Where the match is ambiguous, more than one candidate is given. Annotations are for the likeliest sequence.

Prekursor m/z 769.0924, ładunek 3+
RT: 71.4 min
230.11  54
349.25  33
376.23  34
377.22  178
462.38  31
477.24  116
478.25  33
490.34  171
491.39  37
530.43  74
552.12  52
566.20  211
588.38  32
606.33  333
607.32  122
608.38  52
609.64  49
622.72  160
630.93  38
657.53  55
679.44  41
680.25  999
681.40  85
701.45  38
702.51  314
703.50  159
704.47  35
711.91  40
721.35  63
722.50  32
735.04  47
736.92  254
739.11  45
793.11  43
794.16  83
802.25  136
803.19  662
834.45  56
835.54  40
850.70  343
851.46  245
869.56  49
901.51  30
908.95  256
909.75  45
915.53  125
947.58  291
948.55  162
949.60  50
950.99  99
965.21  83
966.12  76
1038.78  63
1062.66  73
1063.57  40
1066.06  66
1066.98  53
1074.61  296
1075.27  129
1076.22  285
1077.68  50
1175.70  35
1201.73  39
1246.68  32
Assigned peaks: 349.25 = a1, 377.22 = b1, 462.38 = a2, 477.24 = y4, 478.25 = y4 isotope, 490.34 = b2, 491.39 = b2 isotope, 530.43 = b5++, 566.20 = b6++, 606.33 = y5, 607.32 = y5 isotope, 622.72 = b7++, 680.25 = b8++, 702.51 = b4, 703.50 = b4 isotope, 721.35 = y6, 722.50 = y6 isotope, 736.92 = b9++, 793.11 = b10++, 802.25 = y12++, 834.45 = y7, 850.70 = b11++, 908.95 = y14++, 947.58 = y8, 948.55 = y8 isotope, 950.99 = b13++, 965.21 = y15++, 1062.66 = y9, 1063.57 = y9 isotope, 1066.06 = b15++, 1175.70 = y10, 1246.68 = y11
Match: (tmt)-FLPDK(tmt)AIDLIDEAC(cam)AR [99%]
PTMs: a TMT 6/10/11-plex tag on the N-terminus, a TMT 6/10/11-plex tag on K5 and carbamidomethylation on C14
Theoretical neutral mass: 2304.2553 Da
Precursor error: +0.0 ppm
Share of listed intensity explained: 63%
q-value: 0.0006
Protein match: Clp R domain-containing protein (PCAL00307_LOCUS1198, A0A7S3ZK17)
Location: 388-403
Precursor neutral mass: 2304.255 Da
Residues the ladder does not order: P3-D4, C14-A15

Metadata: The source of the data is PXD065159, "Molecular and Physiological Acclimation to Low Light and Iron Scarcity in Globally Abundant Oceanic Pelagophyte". Sample organism: Pelagomonas calceolata. Sample details: strain: CCMP1756; material: cells; medium: Aquil synthetic seawater; mixed conditions: iron replete, deplete and resupply at high and low light, day and night, plus pooled reference; fraction: 4. Proteins were proteolysed with trypsin. Run on LTQ Orbitrap Velos, fragmented with CID. Fragments were measured at unit resolution, so match them within 0.5 m/z.